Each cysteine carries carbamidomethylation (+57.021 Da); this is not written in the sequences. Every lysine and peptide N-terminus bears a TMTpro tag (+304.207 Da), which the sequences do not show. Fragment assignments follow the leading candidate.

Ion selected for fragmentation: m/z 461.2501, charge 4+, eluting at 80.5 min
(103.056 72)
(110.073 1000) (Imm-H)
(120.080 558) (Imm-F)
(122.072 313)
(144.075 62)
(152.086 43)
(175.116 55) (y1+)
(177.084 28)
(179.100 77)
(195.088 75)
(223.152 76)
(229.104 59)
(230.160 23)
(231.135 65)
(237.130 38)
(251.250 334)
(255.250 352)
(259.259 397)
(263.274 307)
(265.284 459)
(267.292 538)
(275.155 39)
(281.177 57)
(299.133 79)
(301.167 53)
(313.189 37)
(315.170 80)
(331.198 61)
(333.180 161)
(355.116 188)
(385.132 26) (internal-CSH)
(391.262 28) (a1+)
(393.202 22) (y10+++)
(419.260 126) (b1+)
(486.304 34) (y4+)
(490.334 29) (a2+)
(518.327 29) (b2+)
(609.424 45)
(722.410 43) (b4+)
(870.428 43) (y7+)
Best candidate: NVFGHICSHLTPR (very high)
Modified residues: only the fixed ones
Bond coverage: 7 of 12
Observed mass: 1840.971 Da

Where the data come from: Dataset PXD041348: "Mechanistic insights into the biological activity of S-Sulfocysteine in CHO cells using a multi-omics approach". Derived from Cricetulus griseus. Conditions of this sample: run type: fraction series; strain: CHO-K1 GS; material: cells; extract: tryptic peptides, high pH reversed-phase fraction; fraction: fraction 4. The sample was digested using trypsin. MS instrument: timsTOF Pro.